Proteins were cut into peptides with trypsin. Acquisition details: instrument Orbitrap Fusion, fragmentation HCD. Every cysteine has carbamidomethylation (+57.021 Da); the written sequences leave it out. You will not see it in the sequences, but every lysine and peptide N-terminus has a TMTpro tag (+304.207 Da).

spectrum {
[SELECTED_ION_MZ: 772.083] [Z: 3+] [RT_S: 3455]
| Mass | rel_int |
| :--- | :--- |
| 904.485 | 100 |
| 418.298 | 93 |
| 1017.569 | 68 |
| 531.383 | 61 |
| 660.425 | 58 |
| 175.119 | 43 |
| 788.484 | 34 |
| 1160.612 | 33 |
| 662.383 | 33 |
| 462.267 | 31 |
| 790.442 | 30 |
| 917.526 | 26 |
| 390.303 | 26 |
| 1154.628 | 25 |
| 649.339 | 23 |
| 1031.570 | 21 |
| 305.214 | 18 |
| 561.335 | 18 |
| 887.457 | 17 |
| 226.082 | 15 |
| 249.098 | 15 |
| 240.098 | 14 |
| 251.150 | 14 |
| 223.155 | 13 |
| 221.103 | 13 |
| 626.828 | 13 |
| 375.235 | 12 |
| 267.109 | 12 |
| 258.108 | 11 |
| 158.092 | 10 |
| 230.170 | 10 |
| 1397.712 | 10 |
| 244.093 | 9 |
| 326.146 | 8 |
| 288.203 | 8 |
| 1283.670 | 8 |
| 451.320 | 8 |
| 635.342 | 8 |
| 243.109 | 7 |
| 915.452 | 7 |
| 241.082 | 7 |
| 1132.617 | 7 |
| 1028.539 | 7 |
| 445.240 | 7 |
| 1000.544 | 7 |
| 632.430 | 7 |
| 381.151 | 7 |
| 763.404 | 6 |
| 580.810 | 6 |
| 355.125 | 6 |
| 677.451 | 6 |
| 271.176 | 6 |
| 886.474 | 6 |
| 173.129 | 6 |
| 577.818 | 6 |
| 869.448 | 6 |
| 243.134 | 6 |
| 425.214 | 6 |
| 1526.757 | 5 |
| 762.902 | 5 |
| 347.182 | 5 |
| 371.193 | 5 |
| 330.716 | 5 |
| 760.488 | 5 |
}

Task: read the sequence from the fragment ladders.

The 3+ precursor ion, m/z 772.083, has neutral mass 2313.227 Da.

y fragments, read from the C-terminus, starting with one water and one proton (19.018):
y1 175.119: +156.101 = R
y2 288.203: +113.084 = L/I
y3 375.235: +87.032 = S
y4 462.267: +87.032 = S
y5 561.335: +99.068 = V
y6 662.383: +101.048 = T
y7 790.442: +128.059 = Q
y8 904.485: +114.043 = N
y9 1017.569: +113.084 = L/I
y10 1154.628: +137.059 = H
y11 1283.670: +129.042 = E
y12 1397.712: +114.042 = N
y13 1526.757: +129.045 = E
Mass difference, last y ion to MH+: 787.48 = residues not identified by this step

b ions read from the N-terminal end; the starting point is a proton (1.007):
b1 418.298: +417.291 = L/I with the terminal +304.21
b2 531.383: +113.085 = L/I
b3 660.425: +129.042 = E
b4 788.484: +128.059 = Q
b5 917.526: +129.042 = E
b6 1031.570: +114.044 = N
b7 1160.612: +129.042 = E

Matched peptide: ILEQENEHLNQTVSSLR. Calculated mass: 2313.225 Da. The mass differences alone cannot distinguish L from I.

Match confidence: near certain
Assignments:
175.119 → y1
288.203 → y2
375.235 → y3
462.267 → y4
561.335 → y5
662.383 → y6
790.442 → y7
904.485 → y8
1017.569 → y9
1154.628 → y10
577.818 → y10++
1283.670 → y11
1397.712 → y12
1526.757 → y13
418.298 → b1
531.383 → b2
660.425 → b3
788.484 → b4
917.526 → b5
1031.570 → b6
1160.612 → b7
649.339 → b8++
762.902 → b10++
158.092 → y1-NH3
271.176 → y2-NH3
445.240 → y4-NH3
886.474 → y8-H2O
887.457 → y8-NH3
1000.544 → y9-NH3
390.303 → a1
632.430 → a3
760.488 → a4
1132.617 → a7
223.155 → internal-HL-CO
226.082 → internal-EN-H2O
240.098 → internal-EQ-H2O
243.109 → internal-NQ
243.134 → internal-LE
244.093 → internal-EN
249.098 → internal-EH-H2O
251.150 → internal-HL
258.108 → internal-EQ
267.109 → internal-EH
371.193 → internal-LEQ
381.151 → internal-NEH
305.214 → intact tag
763.404 → b10++ M+1